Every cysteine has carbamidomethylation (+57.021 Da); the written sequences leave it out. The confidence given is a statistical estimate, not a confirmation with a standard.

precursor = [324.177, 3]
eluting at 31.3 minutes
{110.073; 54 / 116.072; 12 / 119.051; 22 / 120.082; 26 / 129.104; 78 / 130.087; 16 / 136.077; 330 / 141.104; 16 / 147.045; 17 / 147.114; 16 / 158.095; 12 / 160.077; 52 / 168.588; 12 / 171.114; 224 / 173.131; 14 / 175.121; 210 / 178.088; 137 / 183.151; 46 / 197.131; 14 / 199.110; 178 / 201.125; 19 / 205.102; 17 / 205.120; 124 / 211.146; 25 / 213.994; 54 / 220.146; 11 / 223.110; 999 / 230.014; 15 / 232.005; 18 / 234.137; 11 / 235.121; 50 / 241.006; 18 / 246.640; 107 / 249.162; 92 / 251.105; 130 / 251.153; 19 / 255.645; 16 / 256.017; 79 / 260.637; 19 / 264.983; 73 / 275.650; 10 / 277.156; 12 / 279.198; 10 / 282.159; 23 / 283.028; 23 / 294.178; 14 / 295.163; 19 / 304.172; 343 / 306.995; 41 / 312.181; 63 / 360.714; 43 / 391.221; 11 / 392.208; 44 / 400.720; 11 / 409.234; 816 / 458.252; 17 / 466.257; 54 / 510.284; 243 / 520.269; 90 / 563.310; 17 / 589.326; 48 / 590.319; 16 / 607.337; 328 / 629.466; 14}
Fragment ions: 223.110 -> a2+; 409.234 -> y3+; 304.172 -> y5++; 136.077 -> imm. Y; 607.337 -> y5+; 510.284 -> y4+; 171.114 -> internal PT-CO; 175.121 -> y1+; 199.110 -> internal PT; 251.105 -> b2+; 205.120 -> y3++; 246.640 -> y4-H2O++; 249.162 -> internal YL-CO; 312.181 -> y2+; 110.073 -> imm. H; 235.121 -> internal PH; 589.326 -> y5-H2O+; 183.151 -> internal LP-CO; 392.208 -> y3-NH3+; 360.714 -> y6++; 211.146 -> internal LP; 295.163 -> y5-H2O++; 255.645 -> y4++; 277.156 -> internal YL; 158.095 -> y1-NH3+; 391.221 -> y3-H2O+
Putative peptide: SYLPTPHR
Estimated confidence: high
Modified residues: none
Explained intensity: 80%
Backbone bonds with an ion: 6 of 7
Source protein: Potassium voltage-gated channel subfamily A member 6 (KCNA6, P17658)
Residues whose order the peaks leave open: S1-Y2

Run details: The sample was taken from Homo sapiens. Fragmented using HCD.